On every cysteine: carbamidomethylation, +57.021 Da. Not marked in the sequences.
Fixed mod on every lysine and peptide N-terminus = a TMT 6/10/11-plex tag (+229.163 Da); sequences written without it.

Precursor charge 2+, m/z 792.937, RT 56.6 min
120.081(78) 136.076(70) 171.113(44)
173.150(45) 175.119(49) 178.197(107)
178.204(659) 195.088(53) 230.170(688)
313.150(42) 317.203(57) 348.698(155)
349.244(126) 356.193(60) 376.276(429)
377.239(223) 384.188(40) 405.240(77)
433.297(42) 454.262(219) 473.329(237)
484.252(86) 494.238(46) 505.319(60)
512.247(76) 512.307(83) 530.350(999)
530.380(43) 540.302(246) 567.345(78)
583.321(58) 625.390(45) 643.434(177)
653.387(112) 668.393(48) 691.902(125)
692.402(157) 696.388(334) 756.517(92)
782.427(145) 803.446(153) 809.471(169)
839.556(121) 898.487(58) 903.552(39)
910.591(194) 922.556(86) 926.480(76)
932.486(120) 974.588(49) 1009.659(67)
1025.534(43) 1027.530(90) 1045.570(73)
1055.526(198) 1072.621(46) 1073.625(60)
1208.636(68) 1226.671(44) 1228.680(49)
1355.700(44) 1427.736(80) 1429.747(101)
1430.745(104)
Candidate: FYIEGSEPGK
How sure: high
PTMs: only the fixed ones | Molecular formula: C68[13C]8H115N13[15N]2O21 | Backbone bonds with an ion: 8 of 9 | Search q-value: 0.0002 | From protein: Mitochondrial import inner membrane translocase subunit Tim21 (Timm21, Q8CCM6) | Organism: Mus musculus | Measured neutral mass: 1583.859 Da | Stretches of unproven order: G5-S6
Marked peaks:
y(1) +K: 376.276
y(2) +G: 433.297
y(3) +P: 530.350
y(6) +GSE: 803.446
y(7) +E: 932.486
y(8) +I: 1045.570
y(9) +Y: 1208.636
b(1) +F: 377.239
b(2) +Y: 540.302
b(3) +I: 653.387
b(4) +E: 782.427
b(6) +GS: 926.480
b(7) +E: 1055.526
a(1): 349.244
a(2): 512.307
a(3): 625.390
a(6): 898.487
a(7): 1027.530
imm(F): 120.081
imm(Y): 136.076
tag ion: 230.170

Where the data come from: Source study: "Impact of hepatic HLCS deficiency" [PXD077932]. The sample was obtained from Mus musculus. The digestion used trypsin. The fragmentation method was HCD, and the measurements were made on Orbitrap Fusion Lumos.